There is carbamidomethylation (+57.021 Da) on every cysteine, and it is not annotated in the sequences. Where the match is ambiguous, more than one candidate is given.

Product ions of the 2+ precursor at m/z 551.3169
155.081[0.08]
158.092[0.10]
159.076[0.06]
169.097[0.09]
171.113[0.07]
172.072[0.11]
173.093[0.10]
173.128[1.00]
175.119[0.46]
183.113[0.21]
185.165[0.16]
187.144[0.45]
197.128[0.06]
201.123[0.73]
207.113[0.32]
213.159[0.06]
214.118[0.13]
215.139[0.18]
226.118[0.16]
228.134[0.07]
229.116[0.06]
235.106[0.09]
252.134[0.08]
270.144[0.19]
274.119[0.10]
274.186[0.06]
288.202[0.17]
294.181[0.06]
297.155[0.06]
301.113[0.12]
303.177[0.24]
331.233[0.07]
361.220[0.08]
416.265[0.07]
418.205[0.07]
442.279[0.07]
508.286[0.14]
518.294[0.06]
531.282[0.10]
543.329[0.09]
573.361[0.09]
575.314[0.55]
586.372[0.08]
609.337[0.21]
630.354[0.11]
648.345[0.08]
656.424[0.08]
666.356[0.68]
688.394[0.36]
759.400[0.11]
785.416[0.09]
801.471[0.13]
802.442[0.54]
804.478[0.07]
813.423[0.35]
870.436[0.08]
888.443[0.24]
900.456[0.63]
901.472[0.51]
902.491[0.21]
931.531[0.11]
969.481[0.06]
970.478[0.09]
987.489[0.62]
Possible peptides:
#1 SLVNLGTEIR (secure, 99%)
Chemical formula: C47H84N14O16
Precursor error: +0.2 ppm
Share of listed intensity explained: 34%
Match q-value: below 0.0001
From protein: Agmatinase (speB-2, Q5LQM4)
Stretches of unproven order: S1-L2, T7-E8
Fragment assignments:
ion	m/z
y(1)-NH3	158.092
a(2)	173.128
y(1)	175.119
b(2)-H2O	183.113
b(2)	201.123
y(2)	288.202
y(4)	518.294
y(5)	575.314
y(6)	688.394
y(7)-NH3	785.416
y(7)	802.442
Probably mixed in: ISSFGTFSVR/2 at m/z 550.79, with y(2) 274.186, y(3) 361.220, y(4) 508.286, y(5) 609.337, y(6) 666.356, y(7) 813.423, y(8) 900.456, y(9) 987.489

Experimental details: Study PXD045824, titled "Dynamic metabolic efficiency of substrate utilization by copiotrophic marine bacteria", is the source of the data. The study's record names Alteromonas macleodii and Ruegeria pomeroyi DSS-3. Protein extracts, tryptic digest; trap and C18 Reprosil-Gold nanoLC column, 190 min formic acid/acetonitrile gradient; Orbitrap Fusion, orbitrap MS1 at 240000 resolution, data-dependent ion-trap MS/MS, label-free. The protease here was trypsin. The data come from Orbitrap Fusion.